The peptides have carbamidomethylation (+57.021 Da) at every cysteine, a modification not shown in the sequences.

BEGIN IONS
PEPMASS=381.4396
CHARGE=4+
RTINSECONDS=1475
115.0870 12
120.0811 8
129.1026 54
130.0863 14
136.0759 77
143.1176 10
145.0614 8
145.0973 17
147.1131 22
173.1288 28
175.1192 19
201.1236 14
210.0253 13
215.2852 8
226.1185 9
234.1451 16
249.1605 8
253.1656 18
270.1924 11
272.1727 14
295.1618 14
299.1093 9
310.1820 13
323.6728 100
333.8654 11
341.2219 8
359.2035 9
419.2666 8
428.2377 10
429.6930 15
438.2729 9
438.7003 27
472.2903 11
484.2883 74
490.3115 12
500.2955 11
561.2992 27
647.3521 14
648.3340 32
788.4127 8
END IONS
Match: IRVDYDDGGSGRGR
Estimated probability: 99%
Close rivals: none found
Mods: none; Formula: C61H99N23O23; Cleavages seen: 7 of 13; From protein: Similar to arginine/serine-rich splicing factor 7 (Esi_0638_0002, D7G5E4); Residues: 188-201; Protein's organism: Ectocarpus siliculosus; Observed mass: 1521.729 Da; Order not shown by the fragments: I1-R2, V3-D4, G9-G11, R12-G13
Identified fragments:
y3^3+: 130.0863
Imm-Y: 136.0759
internal GS: 145.0614
y1: 175.1192
b2-NH3: 253.1656
b2: 270.1924
y6^2+: 295.1618
y7^2+: 323.6728
y4-NH3: 428.2377
y9-H2O^2+: 429.6930
y9^2+: 438.7003
b4: 484.2883
b5: 647.3521

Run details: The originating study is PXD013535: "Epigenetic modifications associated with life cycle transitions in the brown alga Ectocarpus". Origin (species): Ectocarpus siliculosus. The protein sample was treated with trypsin for digestion. The fragmentation method was HCD, and the measurements were made on Q Exactive HF-X.